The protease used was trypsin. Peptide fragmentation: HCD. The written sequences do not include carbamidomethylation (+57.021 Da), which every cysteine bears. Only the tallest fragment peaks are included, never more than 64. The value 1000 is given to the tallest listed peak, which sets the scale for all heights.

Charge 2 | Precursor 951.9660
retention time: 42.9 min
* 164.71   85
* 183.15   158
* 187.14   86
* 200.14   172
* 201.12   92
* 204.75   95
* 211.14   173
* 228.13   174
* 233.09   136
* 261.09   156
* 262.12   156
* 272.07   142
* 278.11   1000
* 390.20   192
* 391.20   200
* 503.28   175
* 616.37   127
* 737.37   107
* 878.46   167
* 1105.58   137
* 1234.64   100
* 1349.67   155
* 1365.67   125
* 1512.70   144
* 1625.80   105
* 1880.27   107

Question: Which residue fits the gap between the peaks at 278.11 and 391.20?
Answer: The interval measures 113.09 and matches leucine or isoleucine (L/I), residue mass 113.08.

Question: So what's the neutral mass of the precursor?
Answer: Applying (m/z − 1.00728) × 2 yields 1901.917 Da.

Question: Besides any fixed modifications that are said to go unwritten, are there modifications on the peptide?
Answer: Negative.

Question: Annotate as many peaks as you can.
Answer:
mz,ion
390.20,y3 +NEK
503.28,y4 +L
616.37,y5 +L
878.46,y7 +FD
1105.58,y9 +NL
1234.64,y10 +E
1349.67,y11 +D
1512.70,y12 +Y
1625.80,y13 +I
278.11,b2 +YN
391.20,b3 +I
261.09,b2-NH3
200.14,internal-NI-CO
228.13,internal-NI

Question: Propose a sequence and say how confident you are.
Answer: YNIYDENLFDLLNEK
How sure: 0.99

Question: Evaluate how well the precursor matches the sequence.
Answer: The expected m/z is 951.9596, making the error +6.7 ppm.

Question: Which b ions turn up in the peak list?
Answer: b2 and b3.

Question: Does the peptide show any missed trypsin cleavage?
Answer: No missed cleavages.